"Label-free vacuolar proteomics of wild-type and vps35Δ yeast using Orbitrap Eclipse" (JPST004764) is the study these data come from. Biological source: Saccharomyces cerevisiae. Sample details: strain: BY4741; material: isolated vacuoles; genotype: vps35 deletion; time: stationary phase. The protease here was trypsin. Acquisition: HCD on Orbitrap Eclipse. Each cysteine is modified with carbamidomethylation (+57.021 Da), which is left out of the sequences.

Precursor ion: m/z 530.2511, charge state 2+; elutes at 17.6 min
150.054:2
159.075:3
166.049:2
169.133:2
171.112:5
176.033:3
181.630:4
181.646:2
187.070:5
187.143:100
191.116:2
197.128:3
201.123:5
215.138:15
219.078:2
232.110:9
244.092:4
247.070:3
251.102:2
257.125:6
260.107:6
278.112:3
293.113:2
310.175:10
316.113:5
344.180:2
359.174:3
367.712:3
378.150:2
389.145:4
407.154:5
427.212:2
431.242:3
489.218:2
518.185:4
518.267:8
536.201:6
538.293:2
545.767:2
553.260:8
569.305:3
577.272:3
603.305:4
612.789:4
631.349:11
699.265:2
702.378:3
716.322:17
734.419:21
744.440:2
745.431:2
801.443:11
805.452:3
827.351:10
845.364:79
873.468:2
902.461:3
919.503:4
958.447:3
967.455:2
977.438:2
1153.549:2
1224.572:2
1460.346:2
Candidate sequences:
  TIEYNEYK (99%)
Modifications: none
Error: -4.1 ppm
Cleavages seen: 5 of 7
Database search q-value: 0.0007
From protein: Protein phosphatase 2C homolog 4 (PTC4, P38089)
Taxon: Saccharomyces cerevisiae
Measured neutral mass: 1058.488 Da
Residues the ladder does not order: N5-E6, Y7-K8
What each peak is: 187.143 is a2 | 197.128 is b2-H2O | 215.138 is b2 | 244.092 is NE internal | 278.112 is YN internal | 293.113 is EY internal | 310.175 is y2 | 344.180 is b3 | 389.145 is EYN-H2O internal | 407.154 is EYN internal | 553.260 is y4 | 716.322 is y5 | 827.351 is y6-H2O | 845.364 is y6 | 958.447 is y7
Probable second peptide in the scan: CVVVGDGAVGK [z=2] - 260.107 is b2 | 359.174 is b3 | 603.305 is y7 | 702.378 is y8 | 801.443 is y9